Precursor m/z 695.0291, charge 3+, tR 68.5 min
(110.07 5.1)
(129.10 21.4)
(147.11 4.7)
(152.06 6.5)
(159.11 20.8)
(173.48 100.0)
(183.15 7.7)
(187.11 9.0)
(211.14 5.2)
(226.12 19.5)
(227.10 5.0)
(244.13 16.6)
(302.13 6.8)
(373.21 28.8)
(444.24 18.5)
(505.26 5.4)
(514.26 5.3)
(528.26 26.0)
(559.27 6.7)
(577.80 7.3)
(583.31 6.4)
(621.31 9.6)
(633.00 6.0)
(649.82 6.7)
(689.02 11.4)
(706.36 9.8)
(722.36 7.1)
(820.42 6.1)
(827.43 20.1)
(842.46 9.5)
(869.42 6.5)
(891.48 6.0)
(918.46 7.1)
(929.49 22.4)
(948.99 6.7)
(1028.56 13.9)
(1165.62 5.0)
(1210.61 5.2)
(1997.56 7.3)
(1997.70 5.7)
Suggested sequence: SVDKPIYN[+0.9840]HVSGLIDAPEK
Estimated probability: 0.95
Modified residues: deamidation on N8 | Bonds covered: 14 of 18 | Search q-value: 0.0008 | Organism: Chlamydomonas reinhardtii | Order taken from the database: S1-V2, P5-I6, Y7-N8, P17-E18
Peak labels: 147.11 y1, 373.21 y3, 444.24 y4, 559.27 y5, 842.46 y8, 929.49 y9, 1028.56 y10, 1165.62 y11, 583.31 y11^2, 722.36 y13^2, 827.43 y15^2, 891.48 y16^2, 948.99 y17^2, 633.00 y17^3, 187.11 b2, 302.13 b3, 918.46 b8, 528.26 b9^2, 577.80 b10^2, 621.31 b11^2, 649.82 b12^2, 706.36 b13^2, 820.42 b15^2, 129.10 y1-H2O, 159.11 a2, 689.02 precursor-H2O^3, 183.15 int PI-CO, 211.14 int PI, 227.10 int PE, 244.13 int DK, 110.07 immonium H

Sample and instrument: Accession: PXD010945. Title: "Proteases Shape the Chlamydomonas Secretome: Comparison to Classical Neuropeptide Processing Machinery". Taxon: Chlamydomonas reinhardtii. Conditions of this sample: material: soluble secretome of mating gametes; extract: SDS-PAGE gel slice, tryptic digest. Peptides were produced with trypsin as the protease. Run on Orbitrap Fusion, fragmented with HCD.